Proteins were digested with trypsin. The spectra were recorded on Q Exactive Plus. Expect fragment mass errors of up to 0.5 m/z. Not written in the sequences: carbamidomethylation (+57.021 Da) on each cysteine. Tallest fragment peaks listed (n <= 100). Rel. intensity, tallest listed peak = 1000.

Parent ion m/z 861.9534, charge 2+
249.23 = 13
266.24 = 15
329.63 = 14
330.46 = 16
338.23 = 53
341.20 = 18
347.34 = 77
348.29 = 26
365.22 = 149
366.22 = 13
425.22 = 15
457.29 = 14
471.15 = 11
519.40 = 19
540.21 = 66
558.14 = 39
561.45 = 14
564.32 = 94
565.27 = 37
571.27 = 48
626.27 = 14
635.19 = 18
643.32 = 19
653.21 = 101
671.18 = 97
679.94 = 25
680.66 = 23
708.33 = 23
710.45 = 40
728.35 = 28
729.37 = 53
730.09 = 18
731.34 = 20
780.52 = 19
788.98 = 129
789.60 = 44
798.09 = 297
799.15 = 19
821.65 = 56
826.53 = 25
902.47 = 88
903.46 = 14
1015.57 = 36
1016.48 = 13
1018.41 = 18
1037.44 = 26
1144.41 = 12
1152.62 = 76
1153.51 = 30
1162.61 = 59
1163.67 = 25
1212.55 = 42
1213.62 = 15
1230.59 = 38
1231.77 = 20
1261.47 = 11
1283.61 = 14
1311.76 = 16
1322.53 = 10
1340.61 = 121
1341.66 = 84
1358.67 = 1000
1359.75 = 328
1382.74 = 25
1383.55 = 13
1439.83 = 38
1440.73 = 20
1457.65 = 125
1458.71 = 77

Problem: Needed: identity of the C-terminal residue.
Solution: Lysine, K.

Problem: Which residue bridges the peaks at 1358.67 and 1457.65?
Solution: The distance between the peaks is 98.98, which fits the residue mass of valine (V), 99.07.

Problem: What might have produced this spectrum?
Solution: KHVPVFISEDMVGHK
Confidence in the match: near certain

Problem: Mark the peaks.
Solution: 341.20 = y3 | 347.34 = b3-H2O | 365.22 = b3 | 366.22 = b3 isotope | 571.27 = y5 | 679.94 = y12++ | 708.33 = b6 | 729.37 = y13++ | 788.98 = b14++ or y14-H2O++ | 798.09 = y14++ | 821.65 = b7 | 902.47 = y8 | 903.46 = y8 isotope | 1015.57 = y9 | 1016.48 = y9 isotope | 1037.44 = b9 | 1152.62 = b10 | 1153.51 = b10 isotope | 1162.61 = y10 | 1163.67 = y10 isotope | 1283.61 = b11 | 1340.61 = y12-H2O | 1358.67 = y12 | 1359.75 = y12 isotope | 1382.74 = b12 | 1383.55 = b12 isotope | 1457.65 = y13 | 1458.71 = y13 isotope

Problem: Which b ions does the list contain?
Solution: b3, b6, b7, b9, b10, b11 and b12.

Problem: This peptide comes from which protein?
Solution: Small ribosomal subunit protein uS19 (rpsS, P21476), residues 56 to 70.